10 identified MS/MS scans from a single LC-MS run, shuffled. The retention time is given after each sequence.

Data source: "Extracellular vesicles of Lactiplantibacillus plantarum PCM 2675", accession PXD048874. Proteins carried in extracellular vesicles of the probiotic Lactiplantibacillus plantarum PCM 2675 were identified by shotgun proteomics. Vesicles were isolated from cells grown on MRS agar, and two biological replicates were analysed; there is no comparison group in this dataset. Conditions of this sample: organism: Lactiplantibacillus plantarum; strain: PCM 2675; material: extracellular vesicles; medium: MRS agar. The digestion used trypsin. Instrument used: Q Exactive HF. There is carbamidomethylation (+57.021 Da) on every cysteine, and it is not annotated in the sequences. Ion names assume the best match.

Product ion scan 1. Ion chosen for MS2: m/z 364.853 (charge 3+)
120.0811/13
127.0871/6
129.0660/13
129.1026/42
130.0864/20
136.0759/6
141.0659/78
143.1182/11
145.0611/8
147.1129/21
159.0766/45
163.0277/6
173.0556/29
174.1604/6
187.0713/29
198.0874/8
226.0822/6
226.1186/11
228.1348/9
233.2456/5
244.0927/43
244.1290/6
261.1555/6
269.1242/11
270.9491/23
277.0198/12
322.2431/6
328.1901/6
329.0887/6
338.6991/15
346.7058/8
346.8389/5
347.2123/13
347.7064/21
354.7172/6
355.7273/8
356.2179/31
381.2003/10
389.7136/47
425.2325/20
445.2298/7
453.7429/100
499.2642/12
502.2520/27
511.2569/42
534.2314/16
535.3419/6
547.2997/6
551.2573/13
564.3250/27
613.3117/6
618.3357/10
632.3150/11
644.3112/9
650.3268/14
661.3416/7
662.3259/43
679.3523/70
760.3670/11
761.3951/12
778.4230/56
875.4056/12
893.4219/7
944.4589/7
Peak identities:
m/z 147.11: y1
m/z 261.16: y2
m/z 564.33: y4
m/z 679.35: y5
m/z 778.42: y6
m/z 389.71: y6 2+
m/z 425.23: y7 2+
m/z 453.74: y8 2+
m/z 511.26: y9 2+
m/z 187.07: b2
m/z 244.09: b3
m/z 129.10: y1-H2O
m/z 130.09: y1-NH3
m/z 244.13: y2-NH3
m/z 547.30: y4-NH3
m/z 661.34: y5-H2O
m/z 662.33: y5-NH3
m/z 761.40: y6-NH3
m/z 381.20: y6-NH3 2+
m/z 445.23: y8-NH3 2+
m/z 502.25: y9-H2O 2+
m/z 226.08: b3-H2O
m/z 159.08: a2
m/z 129.07: int(GA)
m/z 145.06: int(DG-CO)
m/z 173.06: int(DG)
m/z 228.13: int(GAV)
m/z 120.08: imm F
Matches:
- ADGAVDRFNK: 0.99
tR = 29.1 min

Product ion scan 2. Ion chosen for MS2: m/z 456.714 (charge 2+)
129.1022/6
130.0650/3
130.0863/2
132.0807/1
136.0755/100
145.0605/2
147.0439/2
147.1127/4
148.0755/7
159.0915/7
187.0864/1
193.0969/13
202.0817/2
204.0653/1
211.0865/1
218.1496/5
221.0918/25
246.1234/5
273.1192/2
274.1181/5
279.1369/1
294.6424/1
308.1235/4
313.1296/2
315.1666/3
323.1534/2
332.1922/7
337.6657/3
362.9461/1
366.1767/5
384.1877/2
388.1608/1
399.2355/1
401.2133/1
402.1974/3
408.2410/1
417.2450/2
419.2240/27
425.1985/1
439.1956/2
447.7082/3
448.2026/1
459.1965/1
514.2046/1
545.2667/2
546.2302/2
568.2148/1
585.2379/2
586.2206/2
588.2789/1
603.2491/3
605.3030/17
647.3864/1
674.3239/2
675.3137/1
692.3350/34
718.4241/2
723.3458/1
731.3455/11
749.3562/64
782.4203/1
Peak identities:
m/z 147.11: y1
m/z 218.15: y2
m/z 332.19: y3
m/z 419.22: y4
m/z 605.30: y5
m/z 692.34: y6
m/z 749.36: y7
m/z 221.09: b2
m/z 308.12: b3
m/z 129.10: y1-H2O
m/z 130.09: y1-NH3
m/z 315.17: y3-NH3
m/z 401.21: y4-H2O
m/z 402.20: y4-NH3
m/z 588.28: y5-NH3
m/z 294.64: y5-NH3 2+
m/z 674.32: y6-H2O
m/z 675.31: y6-NH3
m/z 337.67: y6-H2O 2+
m/z 731.35: y7-H2O
m/z 366.18: y7-H2O 2+
m/z 193.10: a2
m/z 447.71: prec-H2O 2+
m/z 448.20: prec-NH3 2+
m/z 145.06: int(GS)
m/z 202.08: int(SN)
m/z 246.12: int(SW-CO)
m/z 273.12: int(SNA)
m/z 274.12: int(SW)
m/z 388.16: int(WSN)
m/z 459.20: int(WSNA)
m/z 136.08: imm Y
m/z 159.09: imm W
Matches:
- YGSWSNAK: 0.99
tR = 31.6 min

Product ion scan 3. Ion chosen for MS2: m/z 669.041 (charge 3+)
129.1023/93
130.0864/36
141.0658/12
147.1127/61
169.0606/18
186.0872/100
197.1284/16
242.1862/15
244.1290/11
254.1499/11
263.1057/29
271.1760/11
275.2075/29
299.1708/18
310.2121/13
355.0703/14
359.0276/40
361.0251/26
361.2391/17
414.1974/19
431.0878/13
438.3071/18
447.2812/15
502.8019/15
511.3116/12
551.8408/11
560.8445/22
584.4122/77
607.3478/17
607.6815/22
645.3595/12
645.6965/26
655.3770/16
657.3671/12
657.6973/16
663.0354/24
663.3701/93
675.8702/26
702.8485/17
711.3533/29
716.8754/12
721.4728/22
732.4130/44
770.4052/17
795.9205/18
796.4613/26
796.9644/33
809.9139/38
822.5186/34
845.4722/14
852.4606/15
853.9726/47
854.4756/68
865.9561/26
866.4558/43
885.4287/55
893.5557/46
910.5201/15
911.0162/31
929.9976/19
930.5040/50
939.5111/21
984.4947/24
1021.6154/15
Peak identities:
m/z 147.11: y1
m/z 275.21: y2
m/z 584.41: y5
m/z 721.47: y6
m/z 361.24: y6 2+
m/z 822.52: y7
m/z 893.56: y8
m/z 447.28: y8 2+
m/z 1021.62: y9
m/z 511.31: y9 2+
m/z 560.84: y10 2+
m/z 675.87: y12 2+
m/z 732.41: y13 2+
m/z 796.46: y14 2+
m/z 853.97: y15 2+
m/z 910.52: y16 2+
m/z 607.35: y16 3+
m/z 645.36: y17 3+
m/z 186.09: b2
m/z 299.17: b3
m/z 414.20: b4
m/z 655.38: b6
m/z 770.41: b7
m/z 885.43: b8
m/z 984.49: b9
m/z 711.35: b13 2+
m/z 865.96: b16 2+
m/z 930.00: b17 2+
m/z 129.10: y1-H2O
m/z 130.09: y1-NH3
m/z 502.80: y9-NH3 2+
m/z 551.84: y10-H2O 2+
m/z 169.06: b2-NH3
m/z 271.18: a3
m/z 663.04: prec-H2O 3+
m/z 663.37: prec-NH3 3+
m/z 197.13: int(PV)
m/z 242.19: int(KL)
m/z 244.13: int(DK)
m/z 310.21: int(PVI)
m/z 438.31: int(PVIK)
m/z 607.68: y16 3+ isotope
m/z 645.70: y17 3+ isotope
m/z 796.96: y14 2+ isotope
m/z 854.48: y15 2+ isotope
m/z 866.46: b16 2+ isotope
m/z 911.02: y16 2+ isotope
Matches:
- ANIDKLDDVQATHPVIKK: 0.99
tR = 37.0 min

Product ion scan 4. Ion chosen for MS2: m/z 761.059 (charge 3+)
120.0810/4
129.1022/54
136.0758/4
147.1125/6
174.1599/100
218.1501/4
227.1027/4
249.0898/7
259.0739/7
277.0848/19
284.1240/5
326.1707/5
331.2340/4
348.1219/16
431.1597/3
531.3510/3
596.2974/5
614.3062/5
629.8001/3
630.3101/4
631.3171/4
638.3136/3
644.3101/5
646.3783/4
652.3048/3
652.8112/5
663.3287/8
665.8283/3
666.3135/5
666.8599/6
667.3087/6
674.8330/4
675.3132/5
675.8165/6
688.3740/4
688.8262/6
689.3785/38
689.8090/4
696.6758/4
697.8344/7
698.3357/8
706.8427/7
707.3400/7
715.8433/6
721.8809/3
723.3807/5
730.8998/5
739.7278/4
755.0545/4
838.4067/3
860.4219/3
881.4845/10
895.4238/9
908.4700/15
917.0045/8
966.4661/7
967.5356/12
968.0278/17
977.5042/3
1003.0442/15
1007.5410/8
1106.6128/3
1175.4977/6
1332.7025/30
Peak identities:
m/z 147.11: y1
m/z 218.15: y2
m/z 331.23: y3
m/z 531.35: y5
m/z 646.38: y6
m/z 908.47: y8
m/z 1007.54: y9
m/z 1106.61: y10
m/z 1332.70: y12
m/z 666.86: y12 2+
m/z 730.90: y13 2+
m/z 881.48: y16 2+
m/z 917.00: y17 2+
m/z 967.54: y18 2+
m/z 1003.04: y19 2+
m/z 277.08: b2
m/z 348.12: b3
m/z 129.10: y1-H2O
m/z 259.07: b2-H2O
m/z 284.12: b3-CH4SO
m/z 431.16: b4-H2O
m/z 249.09: a2
m/z 739.73: prec-CH4SO 3+
m/z 755.05: prec-H2O 3+
m/z 326.17: int(PEV)
m/z 120.08: imm F
Matches:
- M[Oxidation]EATATSLKPEVVFDDTVLAK: 0.99
tR = 61.7 min

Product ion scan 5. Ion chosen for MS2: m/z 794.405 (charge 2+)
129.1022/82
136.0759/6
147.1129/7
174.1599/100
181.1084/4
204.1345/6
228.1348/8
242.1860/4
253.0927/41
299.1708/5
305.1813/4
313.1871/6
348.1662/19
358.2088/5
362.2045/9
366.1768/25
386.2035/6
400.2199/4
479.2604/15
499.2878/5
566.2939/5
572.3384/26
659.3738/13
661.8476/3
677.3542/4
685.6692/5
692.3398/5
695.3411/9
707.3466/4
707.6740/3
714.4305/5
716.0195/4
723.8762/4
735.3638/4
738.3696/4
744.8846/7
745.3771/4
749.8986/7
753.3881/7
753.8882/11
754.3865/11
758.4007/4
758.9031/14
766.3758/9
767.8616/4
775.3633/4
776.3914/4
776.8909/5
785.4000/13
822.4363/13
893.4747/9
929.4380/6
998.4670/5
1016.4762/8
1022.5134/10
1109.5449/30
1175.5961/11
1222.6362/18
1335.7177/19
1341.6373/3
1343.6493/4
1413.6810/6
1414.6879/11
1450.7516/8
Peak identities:
m/z 147.11: y1
m/z 204.13: y2
m/z 305.18: y3
m/z 362.20: y4
m/z 572.34: y6
m/z 659.37: y7
m/z 822.44: y8
m/z 893.47: y9
m/z 1022.51: y10
m/z 1109.54: y11
m/z 1222.64: y12
m/z 1335.72: y13
m/z 1450.75: y14
m/z 253.09: b2
m/z 366.18: b3
m/z 479.26: b4
m/z 566.29: b5
m/z 695.34: b6
m/z 766.38: b7
m/z 929.44: b8
m/z 1016.48: b9
m/z 129.10: y1-H2O
m/z 348.17: b3-H2O
m/z 998.47: b9-H2O
m/z 785.40: prec-H2O 2+
m/z 136.08: imm Y
Matches:
- HDILSEAYSPLGTGK: 0.99
tR = 53.5 min

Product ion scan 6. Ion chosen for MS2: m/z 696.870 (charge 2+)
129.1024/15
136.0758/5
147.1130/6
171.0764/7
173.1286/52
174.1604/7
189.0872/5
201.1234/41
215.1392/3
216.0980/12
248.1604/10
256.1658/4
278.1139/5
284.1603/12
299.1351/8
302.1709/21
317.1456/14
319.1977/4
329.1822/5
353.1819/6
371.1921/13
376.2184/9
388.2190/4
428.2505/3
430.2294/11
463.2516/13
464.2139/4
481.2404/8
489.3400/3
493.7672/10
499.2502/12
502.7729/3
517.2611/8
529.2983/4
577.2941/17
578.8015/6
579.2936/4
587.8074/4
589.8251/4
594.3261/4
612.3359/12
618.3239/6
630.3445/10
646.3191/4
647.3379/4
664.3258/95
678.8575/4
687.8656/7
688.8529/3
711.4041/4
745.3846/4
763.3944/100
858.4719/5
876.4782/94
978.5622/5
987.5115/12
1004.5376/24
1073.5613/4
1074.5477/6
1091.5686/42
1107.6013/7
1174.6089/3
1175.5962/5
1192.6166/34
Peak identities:
m/z 147.11: y1
m/z 248.16: y2
m/z 319.20: y3
m/z 376.22: y4
m/z 463.25: y5
m/z 577.29: y6
m/z 664.33: y7
m/z 763.39: y8
m/z 876.48: y9
m/z 1004.54: y10
m/z 502.77: y10 2+
m/z 1091.57: y11
m/z 1192.62: y12
m/z 201.12: b2
m/z 302.17: b3
m/z 517.26: b5
m/z 630.34: b6
m/z 1074.55: b11
m/z 129.10: y1-H2O
m/z 646.32: y7-H2O
m/z 745.38: y8-H2O
m/z 858.47: y9-H2O
m/z 430.23: y9-NH3 2+
m/z 987.51: y10-NH3
m/z 493.77: y10-H2O 2+
m/z 1073.56: y11-H2O
m/z 1174.61: y12-H2O
m/z 1175.60: y12-NH3
m/z 587.81: y12-H2O 2+
m/z 284.16: b3-H2O
m/z 371.19: b4-H2O
m/z 499.25: b5-H2O
m/z 612.34: b6-H2O
m/z 711.40: b7-H2O
m/z 173.13: a2
m/z 687.87: prec-H2O 2+
m/z 171.08: int(TS-H2O)
m/z 189.09: int(TS)
m/z 215.14: int(LT)
m/z 216.10: int(SQ)
m/z 299.14: int(TSQ-H2O)
m/z 317.15: int(TSQ)
m/z 329.18: int(SQL)
m/z 428.25: int(SQLV)
Matches:
- SLTSQLVSNSGATK: 0.99
tR = 42.4 min

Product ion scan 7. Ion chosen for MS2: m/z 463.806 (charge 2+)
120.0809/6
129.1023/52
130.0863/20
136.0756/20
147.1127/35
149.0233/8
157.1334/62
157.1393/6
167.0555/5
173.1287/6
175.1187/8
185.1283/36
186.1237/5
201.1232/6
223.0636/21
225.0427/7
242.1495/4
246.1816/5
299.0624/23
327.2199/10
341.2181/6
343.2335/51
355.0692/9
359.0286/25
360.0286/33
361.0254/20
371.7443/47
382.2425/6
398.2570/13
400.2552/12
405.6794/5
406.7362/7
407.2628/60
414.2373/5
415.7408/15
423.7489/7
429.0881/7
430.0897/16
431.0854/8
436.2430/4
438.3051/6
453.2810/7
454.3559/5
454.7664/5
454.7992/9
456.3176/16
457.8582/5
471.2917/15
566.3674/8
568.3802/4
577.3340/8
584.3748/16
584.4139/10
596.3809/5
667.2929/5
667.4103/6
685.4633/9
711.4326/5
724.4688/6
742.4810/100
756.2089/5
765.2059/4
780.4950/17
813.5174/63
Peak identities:
m/z 147.11: y1
m/z 246.18: y2
m/z 343.23: y3
m/z 456.32: y4
m/z 584.41: y5
m/z 685.46: y6
m/z 742.48: y7
m/z 371.74: y7 2+
m/z 813.52: y8
m/z 407.26: y8 2+
m/z 185.13: b2
m/z 242.15: b3
m/z 471.29: b5
m/z 584.37: b6
m/z 341.22: b7 2+
m/z 780.50: b8
m/z 129.10: y1-H2O
m/z 130.09: y1-NH3
m/z 438.31: y4-H2O
m/z 724.47: y7-H2O
m/z 398.26: y8-H2O 2+
m/z 453.28: b5-H2O
m/z 566.37: b6-H2O
m/z 382.24: b8-NH3 2+
m/z 157.13: a2
m/z 454.80: prec-H2O 2+
m/z 400.26: int(GTKL)
Matches:
- LAGTKLPVK: 0.99
tR = 32.6 min

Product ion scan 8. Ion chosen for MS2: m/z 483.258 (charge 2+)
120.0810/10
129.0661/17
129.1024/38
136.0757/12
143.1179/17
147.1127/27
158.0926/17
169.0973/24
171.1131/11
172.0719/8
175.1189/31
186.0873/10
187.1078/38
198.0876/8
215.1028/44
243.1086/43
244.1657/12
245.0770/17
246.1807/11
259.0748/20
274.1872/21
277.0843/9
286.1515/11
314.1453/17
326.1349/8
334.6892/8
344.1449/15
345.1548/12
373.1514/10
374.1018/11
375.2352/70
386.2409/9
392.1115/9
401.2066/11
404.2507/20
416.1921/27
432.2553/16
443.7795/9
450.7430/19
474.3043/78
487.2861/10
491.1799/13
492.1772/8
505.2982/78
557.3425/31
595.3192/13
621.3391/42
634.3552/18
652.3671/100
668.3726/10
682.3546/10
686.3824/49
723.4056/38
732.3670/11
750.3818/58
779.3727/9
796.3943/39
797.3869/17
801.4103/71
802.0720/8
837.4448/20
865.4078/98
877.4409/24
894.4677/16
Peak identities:
m/z 147.11: y1
m/z 246.18: y2
m/z 404.25: y4
m/z 505.30: y5
m/z 652.37: y6
m/z 723.41: y7
m/z 837.44: y8
m/z 894.47: y9
m/z 129.07: b2
m/z 243.11: b3
m/z 314.15: b4
m/z 129.10: y1-H2O
m/z 386.24: y4-H2O
m/z 487.29: y5-H2O
m/z 634.36: y6-H2O
m/z 877.44: y9-NH3
m/z 286.15: a4
m/z 120.08: imm F
Matches:
- AGNAFTGTVK: 0.99
Probably co-isolated: VDEM[Oxidation]VTVR (2+, m/z 482.74): y1 175.12, b2 215.10, y2 274.19, b3 344.14, y3 375.24, y4 474.30, b4 491.18, y5 621.34, y6 750.38, y7 865.41
tR = 33.8 min

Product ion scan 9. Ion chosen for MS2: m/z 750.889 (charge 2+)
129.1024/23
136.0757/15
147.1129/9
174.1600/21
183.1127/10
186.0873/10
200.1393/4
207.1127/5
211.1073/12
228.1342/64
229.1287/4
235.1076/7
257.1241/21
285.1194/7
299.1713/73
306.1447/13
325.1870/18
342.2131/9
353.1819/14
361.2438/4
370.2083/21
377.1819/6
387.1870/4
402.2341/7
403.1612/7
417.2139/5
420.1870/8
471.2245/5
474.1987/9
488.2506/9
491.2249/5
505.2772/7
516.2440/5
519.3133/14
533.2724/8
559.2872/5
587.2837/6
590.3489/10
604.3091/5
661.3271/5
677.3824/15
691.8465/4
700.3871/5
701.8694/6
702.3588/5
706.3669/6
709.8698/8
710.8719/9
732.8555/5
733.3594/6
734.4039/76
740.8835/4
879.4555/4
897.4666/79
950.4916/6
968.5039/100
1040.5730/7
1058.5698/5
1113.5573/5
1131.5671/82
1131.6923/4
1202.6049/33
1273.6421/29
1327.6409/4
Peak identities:
m/z 147.11: y1
m/z 361.24: y3
m/z 519.31: y5
m/z 590.35: y6
m/z 677.38: y7
m/z 734.40: y8
m/z 897.47: y9
m/z 968.50: y10
m/z 1131.57: y11
m/z 1202.60: y12
m/z 1273.64: y13
m/z 228.13: b2
m/z 299.17: b3
m/z 370.21: b4
m/z 533.27: b5
m/z 604.31: b6
m/z 129.10: y1-H2O
m/z 879.46: y9-H2O
m/z 950.49: y10-H2O
m/z 1113.56: y11-H2O
m/z 211.11: b2-NH3
m/z 353.18: b4-NH3
m/z 516.24: b5-NH3
m/z 587.28: b6-NH3
m/z 200.14: a2
m/z 342.21: a4
m/z 505.28: a5
m/z 186.09: int(NA)
m/z 207.11: int(AY-CO)
m/z 235.11: int(AY)
m/z 257.12: int(NAA)
m/z 306.14: int(AAY)
m/z 377.18: int(AAYA)
m/z 420.19: int(NAAY)
m/z 136.08: imm Y
Matches:
- LNAAYAYGSAGTTIK: 0.98
tR = 44.8 min

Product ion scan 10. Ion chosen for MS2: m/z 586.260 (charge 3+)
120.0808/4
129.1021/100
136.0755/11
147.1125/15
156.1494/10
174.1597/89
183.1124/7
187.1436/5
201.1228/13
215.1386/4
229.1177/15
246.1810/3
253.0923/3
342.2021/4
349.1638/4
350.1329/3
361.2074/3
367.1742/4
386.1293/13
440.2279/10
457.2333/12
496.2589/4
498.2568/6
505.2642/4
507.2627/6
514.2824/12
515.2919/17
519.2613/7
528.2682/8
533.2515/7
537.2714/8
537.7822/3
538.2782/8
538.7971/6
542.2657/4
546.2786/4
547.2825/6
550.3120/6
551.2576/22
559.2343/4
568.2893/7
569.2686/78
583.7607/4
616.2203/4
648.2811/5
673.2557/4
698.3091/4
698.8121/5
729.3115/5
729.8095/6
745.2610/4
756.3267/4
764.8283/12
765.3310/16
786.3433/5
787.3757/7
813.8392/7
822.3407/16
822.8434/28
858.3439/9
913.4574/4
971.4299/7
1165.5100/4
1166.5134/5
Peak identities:
m/z 386.13: y3
m/z 616.22: y5
m/z 745.26: y6
m/z 858.34: y7
m/z 971.43: y8
m/z 1165.51: y10
m/z 729.31: y12 2+
m/z 764.83: y13 2+
m/z 822.34: y14 2+
m/z 229.12: b2
m/z 786.34: b7
m/z 201.12: a2
m/z 136.08: imm Y
m/z 729.81: y12 2+ isotope
m/z 765.33: y13 2+ isotope
m/z 822.84: y14 2+ isotope
m/z 1166.51: y10 isotope
Matches:
- IDAYEGHILETEHDD: 0.99
tR = 46.6 min